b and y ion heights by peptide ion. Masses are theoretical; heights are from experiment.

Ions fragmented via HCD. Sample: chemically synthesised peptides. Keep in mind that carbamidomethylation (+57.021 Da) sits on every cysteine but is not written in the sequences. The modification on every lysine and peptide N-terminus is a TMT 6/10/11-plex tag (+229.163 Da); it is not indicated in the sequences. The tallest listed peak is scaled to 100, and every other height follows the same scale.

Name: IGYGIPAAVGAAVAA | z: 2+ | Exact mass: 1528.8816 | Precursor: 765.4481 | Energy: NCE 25
mz | Abundance | label
:--- | :--- | :---
1270.736 | 18 | b12
1199.699 | 11 | b11
1128.661 | 7 | b10
1071.640 | 25 | b9
972.572 | 46 | b8
901.534 | 11 | b7
797.452 | 7 | y10
733.445 | 100 | b5
260.160 | 7 | y3
161.092 | 4 | y2
$$$$

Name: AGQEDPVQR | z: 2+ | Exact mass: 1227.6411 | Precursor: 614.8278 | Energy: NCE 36
mz | Abundance | label
:--- | :--- | :---
928.448 | 5 | y8
926.478 | 7 | b7
730.357 | 82 | b5
615.330 | 35 | b4
614.326 | 9 | y5
499.299 | 100 | y4
486.287 | 3 | b3
358.229 | 2 | b2
303.178 | 2 | y2
301.207 | 6 | b1
175.119 | 12 | y1
$$$$

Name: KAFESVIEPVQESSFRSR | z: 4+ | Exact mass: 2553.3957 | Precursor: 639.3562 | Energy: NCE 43
mz | Abundance | label
:--- | :--- | :---
1192.607 | 5 | y10
1021.608 | 8 | b5
996.486 | 7 | y8
934.576 | 4 | b4
868.427 | 5 | y7
810.921 | 4 | y14^2+
739.385 | 7 | y6
730.432 | 4 | b9^2+
717.870 | 3 | y12^2+
681.905 | 34 | b8^2+
661.328 | 6 | y11^2+
652.353 | 4 | y5
617.384 | 43 | b7^2+
596.807 | 37 | y10^2+
587.428 | 8 | b1
560.842 | 100 | b6^2+
548.281 | 9 | y9^2+
511.308 | 96 | b5^2+
498.746 | 10 | y8^2+
467.792 | 41 | b4^2+
418.252 | 3 | y3
403.270 | 13 | b3^2+
370.196 | 22 | y6^2+
329.736 | 15 | b2^2+
326.680 | 2 | y5^2+
294.218 | 19 | b1^2+
283.164 | 2 | y4^2+
262.151 | 13 | y2
175.119 | 31 | y1
$$$$

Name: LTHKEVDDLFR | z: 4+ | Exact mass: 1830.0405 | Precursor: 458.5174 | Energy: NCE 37
mz | Abundance | label
:--- | :--- | :---
893.436 | 16 | y7
764.394 | 21 | y6
744.904 | 2 | y10^2+
698.895 | 14 | b8^2+
694.380 | 3 | y9^2+
665.325 | 55 | y5
641.382 | 4 | b7^2+
625.851 | 27 | y8^2+
583.869 | 1 | b6^2+
581.361 | 6 | b3
552.984 | 1 | b10^3+
550.298 | 45 | y4
534.334 | 22 | b5^2+
469.813 | 28 | b4^2+
466.266 | 15 | b8^3+
463.256 | 2 | y9^3+
444.302 | 100 | b2
435.271 | 57 | y3
427.924 | 10 | b7^3+
389.581 | 6 | b6^3+
356.559 | 50 | b5^3+
343.254 | 37 | b1
322.187 | 22 | y2
313.544 | 46 | b4^3+
291.184 | 61 | b3^2+
175.119 | 34 | y1
$$$$

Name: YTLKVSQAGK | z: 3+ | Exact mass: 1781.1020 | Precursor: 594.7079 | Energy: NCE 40
mz | Abundance | label
:--- | :--- | :---
818.493 | 41 | y6
719.425 | 100 | y5
695.445 | 30 | y9^2+
675.413 | 8 | b8^2+
644.921 | 19 | y8^2+
639.895 | 22 | b7^2+
632.393 | 19 | y4
607.365 | 30 | b3
588.379 | 24 | y7^2+
575.865 | 16 | b6^2+
532.349 | 16 | b5^2+
504.334 | 73 | y3
494.281 | 43 | b2
482.815 | 65 | b4^2+
433.297 | 81 | y2
393.234 | 62 | b1
376.276 | 81 | y1
$$$$

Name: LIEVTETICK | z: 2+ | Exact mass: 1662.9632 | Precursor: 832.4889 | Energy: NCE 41
mz | Abundance | label
:--- | :--- | :---
1321.724 | 3 | y9
1208.639 | 4 | y8
1079.597 | 6 | y7
1015.587 | 9 | b7
980.528 | 12 | y6
914.540 | 17 | b6
879.481 | 8 | y5
785.497 | 15 | b5
750.438 | 17 | y4
684.449 | 27 | b4
649.390 | 16 | y3
585.381 | 89 | b3
536.306 | 46 | y2
456.338 | 47 | b2
376.276 | 32 | y1
343.254 | 100 | b1
$$$$

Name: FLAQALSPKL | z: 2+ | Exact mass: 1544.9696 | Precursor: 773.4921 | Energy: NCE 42
mz | Abundance | label
:--- | :--- | :---
1169.745 | 2 | y9
1056.661 | 6 | y8
985.624 | 5 | y7
960.572 | 14 | b7
873.540 | 21 | b6
857.566 | 9 | y6
786.529 | 12 | y5
760.456 | 46 | b5
707.945 | 3 | b9^2+
689.418 | 50 | b4
673.445 | 45 | y4
586.413 | 95 | y3
561.360 | 46 | b3
490.323 | 56 | b2
489.360 | 9 | y2
429.287 | 7 | y6^2+
377.239 | 100 | b1
$$$$